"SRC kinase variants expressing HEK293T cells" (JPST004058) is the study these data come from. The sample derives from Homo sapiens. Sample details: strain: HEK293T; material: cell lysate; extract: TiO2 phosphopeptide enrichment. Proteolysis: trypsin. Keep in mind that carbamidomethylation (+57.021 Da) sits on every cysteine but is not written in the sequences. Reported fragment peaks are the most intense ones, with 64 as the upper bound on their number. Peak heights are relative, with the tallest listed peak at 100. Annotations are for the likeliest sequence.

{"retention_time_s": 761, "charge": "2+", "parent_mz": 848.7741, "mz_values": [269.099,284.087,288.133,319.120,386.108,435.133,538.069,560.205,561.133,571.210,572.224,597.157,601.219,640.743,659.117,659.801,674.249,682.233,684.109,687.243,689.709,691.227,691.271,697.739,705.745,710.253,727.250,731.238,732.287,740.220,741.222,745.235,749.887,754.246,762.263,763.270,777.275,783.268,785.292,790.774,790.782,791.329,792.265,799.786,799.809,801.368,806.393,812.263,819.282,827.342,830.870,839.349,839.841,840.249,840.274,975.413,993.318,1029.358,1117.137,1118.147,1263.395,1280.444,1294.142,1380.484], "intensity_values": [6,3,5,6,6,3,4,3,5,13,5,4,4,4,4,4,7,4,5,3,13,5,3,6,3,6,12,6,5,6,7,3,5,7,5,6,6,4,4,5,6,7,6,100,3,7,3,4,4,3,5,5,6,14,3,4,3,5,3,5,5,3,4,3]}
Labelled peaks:
319.120,y3+
571.210,y5+
386.108,b3+
1263.395,b10+
689.709,b11++
754.246,b12++
682.233,y6-H2O+
1380.484,y12-H3PO4+
288.133,b3-H3PO4+
1280.444,b11-H3PO4+
745.235,b12-H2O++
762.263,b13-H3PO4++
799.786,precursor-H3PO4++
840.249,precursor-NH3++
Match: FAS(+79.97)DDEHDEHDENG
Probability correct: 99%
Modified residues: phosphorylation on S3; Matched intensity: 43%; Cleavages seen: 5 of 13; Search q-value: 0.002; Protein match: Lupus La protein (SSB, P05455); Protein's organism: Homo sapiens; Measured neutral mass: 1695.534 Da; Cleavage: one end was not made by the enzyme